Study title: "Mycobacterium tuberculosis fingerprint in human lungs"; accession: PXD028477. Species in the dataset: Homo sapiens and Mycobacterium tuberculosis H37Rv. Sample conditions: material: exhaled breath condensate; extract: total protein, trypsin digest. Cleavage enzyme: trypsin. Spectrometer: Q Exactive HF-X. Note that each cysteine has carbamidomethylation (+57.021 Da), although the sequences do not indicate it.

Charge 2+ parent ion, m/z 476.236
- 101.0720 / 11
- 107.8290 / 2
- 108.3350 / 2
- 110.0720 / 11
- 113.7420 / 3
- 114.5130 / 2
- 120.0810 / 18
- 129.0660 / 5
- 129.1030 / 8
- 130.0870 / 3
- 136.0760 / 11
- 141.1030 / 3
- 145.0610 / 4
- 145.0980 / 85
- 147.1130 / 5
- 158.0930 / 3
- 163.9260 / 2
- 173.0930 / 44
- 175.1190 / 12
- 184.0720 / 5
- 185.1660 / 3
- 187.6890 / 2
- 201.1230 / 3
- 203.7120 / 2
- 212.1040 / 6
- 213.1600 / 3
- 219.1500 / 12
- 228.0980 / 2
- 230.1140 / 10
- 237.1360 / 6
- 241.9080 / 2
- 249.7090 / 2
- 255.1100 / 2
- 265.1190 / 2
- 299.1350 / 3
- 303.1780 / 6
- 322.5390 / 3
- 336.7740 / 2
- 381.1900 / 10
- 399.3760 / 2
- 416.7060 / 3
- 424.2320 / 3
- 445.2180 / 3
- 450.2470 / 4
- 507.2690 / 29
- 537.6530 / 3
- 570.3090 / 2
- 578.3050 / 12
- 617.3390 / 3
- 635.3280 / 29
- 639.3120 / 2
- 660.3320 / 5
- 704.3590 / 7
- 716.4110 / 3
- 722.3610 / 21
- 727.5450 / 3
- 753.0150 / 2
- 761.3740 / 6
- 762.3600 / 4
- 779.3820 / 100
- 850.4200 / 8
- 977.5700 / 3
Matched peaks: y1 = 175.1190, y3 = 303.1780, y4 = 450.2470, y5 = 507.2690, y6 = 578.3050, y7 = 635.3280, y8 = 722.3610, y9 = 779.3820, y10 = 850.4200, b2 = 173.0930, b3 = 230.1140, y1-NH3 = 158.0930, y9-H2O = 761.3740, y9-NH3 = 762.3600, y9-H2O^2 = 381.1900, y10-H2O^2 = 416.7060, b3-H2O = 212.1040, b4-H2O = 299.1350, a2 = 145.0980, internal-AG-CO = 101.0720, internal-AG = 129.0660, internal-GS = 145.0610, Imm-F = 120.0810
First choice: TAGSGAGFGAR (99%)
Formula: C39H62N14O14; Calculated monoisotopic mass: 950.4570 Da; Share of listed intensity explained: 75%; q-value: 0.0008; Protein: Possible secreted protein (Rv0398c, P95206); Species: Mycobacterium tuberculosis; Neutral mass: 950.457 Da